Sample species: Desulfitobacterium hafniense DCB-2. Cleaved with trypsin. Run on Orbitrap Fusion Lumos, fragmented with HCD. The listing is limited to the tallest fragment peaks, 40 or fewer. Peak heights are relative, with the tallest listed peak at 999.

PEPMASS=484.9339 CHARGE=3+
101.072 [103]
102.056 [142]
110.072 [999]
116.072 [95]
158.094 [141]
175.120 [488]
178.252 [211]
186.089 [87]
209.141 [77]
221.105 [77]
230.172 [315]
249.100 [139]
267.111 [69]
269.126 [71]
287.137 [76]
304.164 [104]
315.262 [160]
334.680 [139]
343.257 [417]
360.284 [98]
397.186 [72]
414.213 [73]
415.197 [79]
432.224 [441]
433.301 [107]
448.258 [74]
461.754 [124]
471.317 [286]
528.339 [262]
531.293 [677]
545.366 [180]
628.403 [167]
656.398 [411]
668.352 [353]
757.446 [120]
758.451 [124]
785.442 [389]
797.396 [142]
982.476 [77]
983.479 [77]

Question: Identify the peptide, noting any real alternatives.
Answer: (tmt)-LQGQEHVQER (0.99)

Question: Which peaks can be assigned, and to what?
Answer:
mz,ion
101.072,imm(Q)
102.056,imm(E)
110.072,imm(H)
158.094,y1-NH3
175.120,y1
186.089,internal-QG
230.172,tag ion
249.100,internal-EH-H2O
267.111,internal-EH
287.137,y2-NH3
304.164,y2
315.262,a1
334.680,y5^2
343.257,b1
414.213,y3-H2O
415.197,y3-NH3
432.224,y3
461.754,b6^2
471.317,b2
528.339,b3
531.293,y4
628.403,a4
656.398,b4
668.352,y5
757.446,a5
785.442,b5
797.396,y6
982.476,y8
983.479,y8+i

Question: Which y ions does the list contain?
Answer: y1, y2, y3, y4, y5, y6 and y8.

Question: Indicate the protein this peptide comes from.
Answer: Cobalamin (Vitamin B12) biosynthesis CbiG protein (Dhaf_1299, B8G237), residues 37 to 46.

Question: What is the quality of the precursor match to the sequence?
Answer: theoretical_mz=484.9301; error=+7.9 ppm.

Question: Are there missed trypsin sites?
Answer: None were missed.